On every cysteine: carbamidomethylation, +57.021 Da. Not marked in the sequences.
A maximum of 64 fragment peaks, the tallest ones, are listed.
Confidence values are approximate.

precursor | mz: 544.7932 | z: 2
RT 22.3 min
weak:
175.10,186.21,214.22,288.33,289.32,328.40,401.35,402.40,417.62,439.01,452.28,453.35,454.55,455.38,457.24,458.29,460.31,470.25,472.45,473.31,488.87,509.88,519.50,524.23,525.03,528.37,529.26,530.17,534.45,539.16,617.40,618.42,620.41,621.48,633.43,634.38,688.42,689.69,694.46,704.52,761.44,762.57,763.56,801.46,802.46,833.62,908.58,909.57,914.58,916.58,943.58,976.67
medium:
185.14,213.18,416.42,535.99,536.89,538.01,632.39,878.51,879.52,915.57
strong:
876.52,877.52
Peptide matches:
1. LVDECALLR [very high]
Mods: only the fixed ones | Formula: C46H81N13O15S | Monoisotopic mass: 1087.5696 Da | Precursor error: +2.1 ppm | Share of listed intensity explained: 37% | Organism: Leishmania infantum | Residues whose order the peaks leave open: L1-V2
Assigned peaks: y1 = 175.10 | a2 = 185.14 | b2 = 213.18 | y2 = 288.33 | y3 = 401.35 | y7^2 = 439.01 | y4-NH3 = 455.38 | b4 = 457.24 | y4 = 472.45 | prec-H2O^2 = 535.99 | b5 = 617.40 | y5 = 632.39 | b6 = 688.42 | y6 = 761.44 | b7 = 801.46 | y7 = 876.52 | b8 = 914.58

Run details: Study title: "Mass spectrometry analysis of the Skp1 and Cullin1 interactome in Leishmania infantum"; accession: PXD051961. The material is from Leishmania infantum. Sample conditions: material: promastigote cells; genotype: 3xmyc-mCherry::CUL1 tagged; treatment: anti-myc pull-down, bait CUL1; extract: anti-myc immunoprecipitate, on-bead tryptic digest. Digestion enzyme: trypsin. Recorded with CID fragmentation (instrument: LTQ Orbitrap Velos). Low-resolution MS/MS; allow 0.5 m/z on fragment masses.